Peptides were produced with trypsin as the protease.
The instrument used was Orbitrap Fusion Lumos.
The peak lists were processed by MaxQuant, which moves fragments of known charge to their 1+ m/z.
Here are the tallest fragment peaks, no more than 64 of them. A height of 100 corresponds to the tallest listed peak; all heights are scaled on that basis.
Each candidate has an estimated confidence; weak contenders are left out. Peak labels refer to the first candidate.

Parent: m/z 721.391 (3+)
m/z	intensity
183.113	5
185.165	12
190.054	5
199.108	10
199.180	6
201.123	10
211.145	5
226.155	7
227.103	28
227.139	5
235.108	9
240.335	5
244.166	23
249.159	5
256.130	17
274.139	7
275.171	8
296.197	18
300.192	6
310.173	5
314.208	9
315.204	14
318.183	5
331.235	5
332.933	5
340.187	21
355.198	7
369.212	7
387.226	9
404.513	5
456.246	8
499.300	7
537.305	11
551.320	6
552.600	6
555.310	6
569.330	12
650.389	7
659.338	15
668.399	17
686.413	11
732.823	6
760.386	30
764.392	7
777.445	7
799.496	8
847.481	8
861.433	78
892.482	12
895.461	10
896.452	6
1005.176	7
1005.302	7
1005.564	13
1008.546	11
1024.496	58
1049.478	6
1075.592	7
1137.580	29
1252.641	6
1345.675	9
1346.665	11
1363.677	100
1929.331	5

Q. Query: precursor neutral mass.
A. First m/z − 1.00728, then × 3: 2161.151 Da.

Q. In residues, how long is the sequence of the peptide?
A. 20 residues.

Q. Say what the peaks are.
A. 244.166 is y2+ +PK; 315.204 is y3+ +A; 659.338 is y6+ +TNE; 760.386 is y7+ +T; 861.433 is y8+ +T; 1024.496 is y9+ +Y; 1137.580 is y10+ +L; 1363.677 is y12+ +PE; 201.123 is b2+ +LS; 314.208 is b3+ +I; 686.413 is b7+; 799.496 is b8+ +I; 226.155 is y2-H2O+; 227.139 is y2-NH3+; 1345.675 is y12-H2O+; 183.113 is b2-H2O+; 296.197 is b3-H2O+; 569.330 is b6-H2O+; 668.399 is b7-H2O+; 199.108 is PE-CO internal; 211.145 is IP internal; 227.103 is PE internal; 256.130 is VSS-H2O internal; 274.139 is VSS internal; 300.192 is SIV internal; 340.187 is IPE internal; 387.226 is SIVS internal

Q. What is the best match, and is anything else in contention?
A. LSIVSSVIPELYTTTNEAPK (high, 99%)